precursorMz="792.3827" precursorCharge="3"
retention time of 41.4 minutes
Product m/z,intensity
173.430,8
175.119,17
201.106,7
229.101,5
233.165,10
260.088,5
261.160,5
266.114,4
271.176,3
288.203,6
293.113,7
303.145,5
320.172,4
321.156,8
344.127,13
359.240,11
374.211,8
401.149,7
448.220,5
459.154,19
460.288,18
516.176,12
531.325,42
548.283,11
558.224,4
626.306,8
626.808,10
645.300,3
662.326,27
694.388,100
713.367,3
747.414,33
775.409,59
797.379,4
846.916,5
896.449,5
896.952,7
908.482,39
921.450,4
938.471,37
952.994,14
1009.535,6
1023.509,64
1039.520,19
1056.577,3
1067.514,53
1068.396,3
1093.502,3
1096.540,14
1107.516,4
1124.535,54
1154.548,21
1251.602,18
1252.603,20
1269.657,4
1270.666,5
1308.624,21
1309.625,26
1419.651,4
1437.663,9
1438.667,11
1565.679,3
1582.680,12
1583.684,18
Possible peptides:
#1 YRVENLYEGPMDDVYATAIR [99%]
Mods: none | Monoisotopic mass: 2374.1263 Da | Mass error: -0.0 ppm | Matched intensity: 87% | Bond coverage: 17 of 19 | Organism: Beta vulgaris
Annotated peaks:
- y1, 175.119
- internal PM-CO, 201.106
- internal PM, 229.101
- y2-NH3, 271.176
- y2, 288.203
- internal YE, 293.113
- b2-NH3, 303.145
- b2, 320.172
- internal PMD, 344.127
- y3, 359.240
- internal GPMD, 401.149
- internal PMDD, 459.154
- y4, 460.288
- y5, 531.325
- b4, 548.283
- internal PMDDV, 558.224
- y11^2, 626.306
- y11^2 M+1, 626.808
- b5-NH3, 645.300
- b5, 662.326
- y6, 694.388
- a6, 747.414
- b6, 775.409
- y8, 908.482
- b7-NH3, 921.450
- b7, 938.471
- y9, 1023.509
- a8, 1039.520
- b8, 1067.514
- a9, 1096.540
- b9-NH3, 1107.516
- b9, 1124.535
- y10, 1154.548
- y11, 1251.602
- y11 M+1, 1252.603
- y12, 1308.624
- y12 M+1, 1309.625
- y13-H2O, 1419.651
- y13, 1437.663
- y13 M+1, 1438.667
- b13, 1582.680
- b13 M+1, 1583.684

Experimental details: Proteins were digested with trypsin. Run on Orbitrap Fusion, fragmented with HCD.